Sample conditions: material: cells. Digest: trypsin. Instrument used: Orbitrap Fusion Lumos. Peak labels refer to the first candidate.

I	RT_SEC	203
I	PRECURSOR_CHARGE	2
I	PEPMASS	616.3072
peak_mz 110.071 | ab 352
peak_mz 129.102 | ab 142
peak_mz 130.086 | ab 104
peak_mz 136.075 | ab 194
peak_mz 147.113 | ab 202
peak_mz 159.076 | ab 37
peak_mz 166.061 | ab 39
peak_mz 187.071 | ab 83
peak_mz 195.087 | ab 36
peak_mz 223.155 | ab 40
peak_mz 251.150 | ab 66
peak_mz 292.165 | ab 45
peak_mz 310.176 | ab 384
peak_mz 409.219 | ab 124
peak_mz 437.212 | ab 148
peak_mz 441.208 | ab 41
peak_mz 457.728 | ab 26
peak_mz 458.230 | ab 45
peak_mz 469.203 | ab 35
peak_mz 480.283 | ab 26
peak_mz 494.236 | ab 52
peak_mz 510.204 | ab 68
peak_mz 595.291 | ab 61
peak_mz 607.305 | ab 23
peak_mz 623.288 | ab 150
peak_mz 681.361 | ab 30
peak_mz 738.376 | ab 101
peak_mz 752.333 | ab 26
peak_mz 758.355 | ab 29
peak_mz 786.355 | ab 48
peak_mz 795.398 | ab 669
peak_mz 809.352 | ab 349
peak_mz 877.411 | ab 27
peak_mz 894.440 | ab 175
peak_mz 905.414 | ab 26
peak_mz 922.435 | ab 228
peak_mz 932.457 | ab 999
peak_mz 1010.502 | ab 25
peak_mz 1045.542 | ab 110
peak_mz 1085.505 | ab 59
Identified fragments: imm H 110.071, y1-H2O 129.102, y1-NH3 130.086, imm Y 136.075, y1 147.113, a2 159.076, b2 187.071, internal-HG 195.087, internal-IH-CO 223.155, internal-IH 251.150, y2-H2O 292.165, y2 310.176, a4 409.219, b4 437.212, y9-H2O^2 457.728, y4 480.283, b5 494.236, precursor-H2O^2 607.305, y6 681.361, y7 738.376, b8 752.333, y8 795.398, b9 809.352, a10 894.440, b10-NH3 905.414, b10 922.435, y9 932.457, y10 1045.542, b11 1085.505
Interpretation: GEIHGGSNGIYK - 99%
PTMs: none
Elemental formula: C53H82N16O18
Calculated mass: 1230.5993 Da
Precursor mass error: +0.4 ppm
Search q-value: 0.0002